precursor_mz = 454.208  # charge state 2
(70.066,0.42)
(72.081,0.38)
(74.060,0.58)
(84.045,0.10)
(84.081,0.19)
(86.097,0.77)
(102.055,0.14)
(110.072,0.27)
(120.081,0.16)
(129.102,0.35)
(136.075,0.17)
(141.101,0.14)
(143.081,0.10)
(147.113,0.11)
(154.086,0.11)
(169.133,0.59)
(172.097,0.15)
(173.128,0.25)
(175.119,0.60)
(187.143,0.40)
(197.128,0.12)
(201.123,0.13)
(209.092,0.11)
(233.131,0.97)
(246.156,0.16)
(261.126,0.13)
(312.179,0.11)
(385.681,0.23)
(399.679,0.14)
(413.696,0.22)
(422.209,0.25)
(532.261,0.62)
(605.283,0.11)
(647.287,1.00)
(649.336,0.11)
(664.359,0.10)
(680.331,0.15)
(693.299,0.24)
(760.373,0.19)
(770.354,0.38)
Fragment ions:
  175.12 y1
  312.18 y2
  532.26 y4
  647.29 y5
  760.37 y6
  261.13 b2
  197.13 b2-CH4SO
  233.13 a2
  422.21 p-CH4SO(2+)
  86.10 immonium L/I
  110.07 immonium H
  136.08 immonium Y
What it could be:
#1 M(ox)IDGYHR, 99%
Modified residues: oxidation on M1
Bond coverage: 5 of 6
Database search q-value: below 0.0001
Species: Amycolatopsis mediterranei
Measured neutral mass: 906.401 Da
Order taken from the database: G4-Y5

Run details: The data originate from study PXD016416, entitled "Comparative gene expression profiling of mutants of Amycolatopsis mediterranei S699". Species of origin: Amycolatopsis mediterranei S699. Recorded for this sample: material: cells. Proteolytic enzyme: trypsin. Instrument for these spectra: Q Exactive.